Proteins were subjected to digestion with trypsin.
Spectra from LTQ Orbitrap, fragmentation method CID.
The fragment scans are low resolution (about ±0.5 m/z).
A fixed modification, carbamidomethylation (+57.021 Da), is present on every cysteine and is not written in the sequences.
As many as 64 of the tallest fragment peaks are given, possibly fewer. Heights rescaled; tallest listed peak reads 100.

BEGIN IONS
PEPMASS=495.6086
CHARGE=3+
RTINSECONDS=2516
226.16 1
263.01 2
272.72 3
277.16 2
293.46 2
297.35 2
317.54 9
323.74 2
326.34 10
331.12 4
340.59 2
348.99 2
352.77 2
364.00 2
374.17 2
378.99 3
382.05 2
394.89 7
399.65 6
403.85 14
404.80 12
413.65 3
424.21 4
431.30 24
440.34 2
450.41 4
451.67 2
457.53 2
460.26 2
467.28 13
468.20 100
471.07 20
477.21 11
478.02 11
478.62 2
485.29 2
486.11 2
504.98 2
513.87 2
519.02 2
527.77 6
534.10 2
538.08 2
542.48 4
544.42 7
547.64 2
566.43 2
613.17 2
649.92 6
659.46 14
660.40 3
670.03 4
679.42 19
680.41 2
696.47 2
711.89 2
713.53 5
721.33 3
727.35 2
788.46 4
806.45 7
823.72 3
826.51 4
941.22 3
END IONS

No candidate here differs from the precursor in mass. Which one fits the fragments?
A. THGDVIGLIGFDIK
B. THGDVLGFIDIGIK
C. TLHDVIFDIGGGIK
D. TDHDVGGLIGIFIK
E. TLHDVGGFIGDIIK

C = TLHDVIFDIGGGIK.

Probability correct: 0.99
Interpreted peaks:
272.72 → y6^2+
403.85 → y8^2+
431.30 → y5
460.26 → y9^2+
467.28 → b4
471.07 → b8^2+
527.77 → b9^2+
544.42 → y6
566.43 → b5
659.46 → y7
660.40 → y7 iso1
670.03 → b13^2+
679.42 → b6
680.41 → b6 iso1
788.46 → y8-H2O
806.45 → y8
826.51 → b7